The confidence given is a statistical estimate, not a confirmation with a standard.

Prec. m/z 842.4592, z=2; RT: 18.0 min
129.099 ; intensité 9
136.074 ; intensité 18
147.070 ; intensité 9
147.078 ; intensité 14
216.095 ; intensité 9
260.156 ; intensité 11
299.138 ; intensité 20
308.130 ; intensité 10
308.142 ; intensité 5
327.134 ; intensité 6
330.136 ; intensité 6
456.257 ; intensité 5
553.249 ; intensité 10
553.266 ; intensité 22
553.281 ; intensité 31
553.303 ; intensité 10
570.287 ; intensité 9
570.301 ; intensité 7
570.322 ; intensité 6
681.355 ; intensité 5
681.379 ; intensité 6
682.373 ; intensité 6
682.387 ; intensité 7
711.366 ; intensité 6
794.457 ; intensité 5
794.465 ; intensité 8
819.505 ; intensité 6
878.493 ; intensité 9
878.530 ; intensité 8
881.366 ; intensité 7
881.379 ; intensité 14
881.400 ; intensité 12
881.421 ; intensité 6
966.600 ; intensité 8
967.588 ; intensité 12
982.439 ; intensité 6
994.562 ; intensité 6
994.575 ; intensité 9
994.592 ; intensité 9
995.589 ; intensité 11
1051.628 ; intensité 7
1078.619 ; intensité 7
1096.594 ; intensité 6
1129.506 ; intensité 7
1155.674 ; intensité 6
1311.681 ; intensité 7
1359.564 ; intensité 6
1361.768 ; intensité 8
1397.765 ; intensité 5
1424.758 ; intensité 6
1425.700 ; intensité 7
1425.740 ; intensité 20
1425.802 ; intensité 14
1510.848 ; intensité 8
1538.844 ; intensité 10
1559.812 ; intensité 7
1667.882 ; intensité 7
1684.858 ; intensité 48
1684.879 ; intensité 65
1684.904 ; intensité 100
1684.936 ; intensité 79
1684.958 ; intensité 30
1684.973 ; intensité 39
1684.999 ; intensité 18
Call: [Gln->pyro-Glu]-QGRLDKLTVTSQNLQ (0.90)
Modified residues: cyclisation to pyroglutamate on the N-terminus; Elemental formula: C71H122N22O25; Precursor mass error: +5.2 ppm; Explained intensity: 11%; From protein: HLA class II histocompatibility antigen gamma chain (CD74, P04233); Location: 75-89; Organism: Homo sapiens
Assignments:
* 147.08 = y1
* 260.16 = y2
* 308.13 = b3-NH3
* 553.27 = b5
* 681.38 = b6
* 794.46 = b7
* 878.49 = b8-NH3
* 994.56 = b9
* 1078.62 = b10-NH3
* 1424.76 = b13

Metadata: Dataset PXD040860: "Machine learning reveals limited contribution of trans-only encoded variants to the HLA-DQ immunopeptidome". Source organism: Homo sapiens. Sample details: run type: fraction series; strain: IHW09031; material: HLA-homozygous B lymphoblastoid cells; medium: RPMI with 15% fetal bovine serum and sodium pyruvate; extract: HLA-DQ-bound peptides (SPVL3 antibody affinity eluate); fraction: RP-HPLC fraction 20. Digestion protocol: none (no protease). The spectra were recorded on TripleTOF 5600.